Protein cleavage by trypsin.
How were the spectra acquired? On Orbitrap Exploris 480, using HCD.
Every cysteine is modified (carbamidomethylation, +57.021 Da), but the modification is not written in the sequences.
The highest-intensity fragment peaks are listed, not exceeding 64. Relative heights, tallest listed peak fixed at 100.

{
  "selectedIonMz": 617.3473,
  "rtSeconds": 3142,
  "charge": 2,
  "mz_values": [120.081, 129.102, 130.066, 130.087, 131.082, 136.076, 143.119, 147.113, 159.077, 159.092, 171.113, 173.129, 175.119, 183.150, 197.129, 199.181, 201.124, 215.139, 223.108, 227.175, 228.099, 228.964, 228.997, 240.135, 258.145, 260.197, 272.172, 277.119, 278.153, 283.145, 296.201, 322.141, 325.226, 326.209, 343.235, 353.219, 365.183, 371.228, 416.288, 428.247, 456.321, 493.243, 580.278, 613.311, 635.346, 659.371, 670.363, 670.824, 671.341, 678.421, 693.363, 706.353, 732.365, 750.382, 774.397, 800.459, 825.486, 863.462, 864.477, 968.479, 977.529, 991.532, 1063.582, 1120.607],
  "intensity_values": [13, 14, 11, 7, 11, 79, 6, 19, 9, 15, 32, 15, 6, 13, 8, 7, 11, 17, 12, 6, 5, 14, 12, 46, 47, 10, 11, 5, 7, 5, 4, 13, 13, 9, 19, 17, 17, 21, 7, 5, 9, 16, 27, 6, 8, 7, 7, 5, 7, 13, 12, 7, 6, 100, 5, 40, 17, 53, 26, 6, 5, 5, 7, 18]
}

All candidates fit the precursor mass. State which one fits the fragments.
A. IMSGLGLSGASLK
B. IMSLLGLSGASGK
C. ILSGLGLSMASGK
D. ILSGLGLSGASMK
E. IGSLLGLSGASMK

Answer: E
Match counts for b and y ions: 3 for A, 2 for B, 9 for C, 11 for D and 13 for E.

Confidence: confident
Fragment matches:
- y1-H2O+, 129.10
- y1-NH3+, 130.09
- int AS-CO, 131.08
- a2+, 143.12
- y1+, 147.11
- int AS, 159.08
- b2+, 171.11
- int SL-CO, 173.13
- int LL-CO, 199.18
- int SL, 201.12
- int LL, 227.18
- b3-H2O+, 240.14
- b3+, 258.15
- y2+, 278.15
- a4+, 343.24
- b4-H2O+, 353.22
- y3+, 365.18
- b4+, 371.23
- y5+, 493.24
- y6+, 580.28
- y7+, 693.36
- y8-H2O+, 732.37
- y8+, 750.38
- y9+, 863.46
- y11+, 1063.58
- y12+, 1120.61